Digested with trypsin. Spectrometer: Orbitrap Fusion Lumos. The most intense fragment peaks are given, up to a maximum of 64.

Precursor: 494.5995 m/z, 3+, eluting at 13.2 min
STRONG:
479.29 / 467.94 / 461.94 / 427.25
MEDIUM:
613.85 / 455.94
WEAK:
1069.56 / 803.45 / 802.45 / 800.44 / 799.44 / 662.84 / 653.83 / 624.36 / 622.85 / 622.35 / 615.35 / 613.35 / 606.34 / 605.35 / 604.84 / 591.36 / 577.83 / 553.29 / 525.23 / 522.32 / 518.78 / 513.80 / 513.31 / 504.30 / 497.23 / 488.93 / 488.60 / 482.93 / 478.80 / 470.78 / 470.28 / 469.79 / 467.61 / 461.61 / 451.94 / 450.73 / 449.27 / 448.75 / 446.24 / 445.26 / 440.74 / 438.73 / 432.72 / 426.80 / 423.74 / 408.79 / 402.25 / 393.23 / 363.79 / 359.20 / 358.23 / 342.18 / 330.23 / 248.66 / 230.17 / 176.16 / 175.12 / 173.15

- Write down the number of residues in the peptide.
  9 residues.

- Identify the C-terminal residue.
  Arginine, R.

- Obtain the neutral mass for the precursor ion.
  By the relation M = (m/z − 1.00728) × 3, M is 1480.777 Da.

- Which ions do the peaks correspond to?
  y1 (175.12) | cleaved tag (230.17) | a1 (330.23) | y3-NH3 (342.18) | b1 (358.23) | y3 (359.20) | y5(2+) (402.25) | b2-H3PO4 (427.25) | y4 (446.24) | precursor-H3PO4(3+) (461.94) | b5-H3PO4(2+) (469.79) | y7-H2O(2+) (470.28) | y7-NH3(2+) (470.78) | y7(2+) (479.29) | precursor-H2O(3+) (488.60) | precursor-H2O(3+) 13C (488.93) | a2 (497.23) | b6-H3PO4(2+) (513.31) | y8-H3PO4(2+) (513.80) | b5(2+) (518.78) | b2 (525.23) | b6-H2O(2+) (553.29) | b8-H3PO4(2+) (605.35)

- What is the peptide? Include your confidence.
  {"(tmt)-QS(ph)PGK(tmt)SPSR": "99%"}